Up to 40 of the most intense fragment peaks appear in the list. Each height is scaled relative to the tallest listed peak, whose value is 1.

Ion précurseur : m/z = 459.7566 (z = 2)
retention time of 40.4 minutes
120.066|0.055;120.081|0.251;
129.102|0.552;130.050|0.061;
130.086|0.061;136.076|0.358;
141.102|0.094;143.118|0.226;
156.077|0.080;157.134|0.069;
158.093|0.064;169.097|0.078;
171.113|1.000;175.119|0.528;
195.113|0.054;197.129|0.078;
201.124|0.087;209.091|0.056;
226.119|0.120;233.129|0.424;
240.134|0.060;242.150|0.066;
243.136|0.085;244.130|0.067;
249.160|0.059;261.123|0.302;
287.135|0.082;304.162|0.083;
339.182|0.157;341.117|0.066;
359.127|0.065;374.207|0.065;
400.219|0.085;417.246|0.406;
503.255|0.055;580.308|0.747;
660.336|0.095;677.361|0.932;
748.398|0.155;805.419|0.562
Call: LGAPYIER, high
Modifications: none
Formula: C42H67N11O12
Calculated mass: 917.4971 Da
Explained intensity: 79%
Bond coverage: 7 of 7
Precursor neutral mass: 917.499 Da
Order not shown by the fragments: none
Peaks accounted for:
mz,ion
136.076,imm(Y)
141.102,internal AP-CO
143.118,a2
158.093,y1-NH3
169.097,internal AP
171.113,b2
175.119,y1
226.119,internal GAP
233.129,internal PY-CO
242.150,b3
243.136,internal IE
261.123,internal PY
287.135,y2-NH3
304.162,y2
339.182,y5++
374.207,internal PYI
400.219,y3-NH3
417.246,y3
580.308,y4
660.336,y5-NH3
677.361,y5
748.398,y6
805.419,y7

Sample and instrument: For digestion, trypsin was used. Acquisition instrument: Q Exactive HF.